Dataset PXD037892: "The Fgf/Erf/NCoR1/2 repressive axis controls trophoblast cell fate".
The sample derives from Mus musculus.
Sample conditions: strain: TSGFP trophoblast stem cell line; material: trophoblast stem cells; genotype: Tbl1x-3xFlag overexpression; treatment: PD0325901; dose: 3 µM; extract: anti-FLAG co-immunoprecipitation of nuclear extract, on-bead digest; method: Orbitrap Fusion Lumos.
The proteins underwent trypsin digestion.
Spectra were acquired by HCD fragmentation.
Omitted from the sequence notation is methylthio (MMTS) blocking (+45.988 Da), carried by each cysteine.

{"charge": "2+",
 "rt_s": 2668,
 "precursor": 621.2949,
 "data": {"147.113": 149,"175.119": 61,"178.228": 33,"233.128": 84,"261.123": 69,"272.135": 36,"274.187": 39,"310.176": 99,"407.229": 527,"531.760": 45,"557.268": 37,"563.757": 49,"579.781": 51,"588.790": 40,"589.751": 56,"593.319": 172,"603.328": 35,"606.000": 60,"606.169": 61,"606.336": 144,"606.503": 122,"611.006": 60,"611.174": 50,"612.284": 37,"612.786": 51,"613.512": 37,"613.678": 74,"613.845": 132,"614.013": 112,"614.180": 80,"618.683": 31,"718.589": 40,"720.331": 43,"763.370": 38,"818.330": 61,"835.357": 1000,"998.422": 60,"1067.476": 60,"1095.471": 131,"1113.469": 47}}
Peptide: RDSPTYDPYK
Certainty: 0.99
Protein: CLK4-associating serine/arginine rich protein (Clasrp, Q8CFC7) | Neutral mass: 1240.575 Da
Peaks accounted for:
- 147.11: y(1)
- 233.13: int PY-CO
- 261.12: int PY
- 272.14: b(2)
- 310.18: y(2)
- 407.23: y(3)
- 557.27: b(5)
- 612.28: parent-H2O 2+
- 612.79: parent-NH3 2+
- 720.33: b(6)
- 818.33: b(7)-NH3
- 835.36: b(7)
- 1067.48: y(9)-H2O
- 1095.47: b(9)